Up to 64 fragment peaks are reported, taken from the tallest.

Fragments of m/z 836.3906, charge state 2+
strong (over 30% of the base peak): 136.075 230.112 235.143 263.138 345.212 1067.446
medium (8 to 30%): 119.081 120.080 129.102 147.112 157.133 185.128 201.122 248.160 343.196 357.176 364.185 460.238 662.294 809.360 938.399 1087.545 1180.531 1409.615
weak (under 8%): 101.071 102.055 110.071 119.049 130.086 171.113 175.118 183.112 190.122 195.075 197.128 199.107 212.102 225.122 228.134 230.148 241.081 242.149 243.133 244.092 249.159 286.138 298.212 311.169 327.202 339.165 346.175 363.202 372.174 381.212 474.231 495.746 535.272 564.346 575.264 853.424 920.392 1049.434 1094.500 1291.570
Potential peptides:
#1 YVTQLEEFSDDPTK, 99%
Error: -0.5 ppm | Intensity explained: 80% | Bonds covered: 12 of 13 | Measured neutral mass: 1670.767 Da | Stretches of unproven order: Y1-V2
Fragment ions: a_2 (235.143), Imm-Y (136.075), y_3 (345.212), b_2 (263.138), int. TQ (230.112), y_9 (1067.446), y_10 (1180.531), y_7 (809.360), y_6 (662.294), y_1 (147.112), y_4 (460.238), y_8 (938.399), y_1-18 (129.102), Imm-F (120.080), y_2 (248.160), int. TQL (343.196), int. VT (201.122), b_3 (364.185), int. TQ-18 (212.102), y_1-17 (130.086), int. LE (243.133), y_9-18 (1049.434), b_3-18 (346.175), Imm-E (102.055), Imm-Q (101.071), y_8-18 (920.392), b_4-18 (474.231), int. PT-28 (171.113), int. PT (199.107), y_5 (575.264), y_3-18 (327.202), y_11-17 (1291.570), int. QL (242.149), int. VT-18 (183.112), int. LE-18 (225.122), int. LEE (372.174), y_2-18 (230.148)

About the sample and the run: Enzyme: trypsin. The instrument was Q Exactive. Where isotope peaks gave a fragment's charge, it was converted to its singly charged m/z.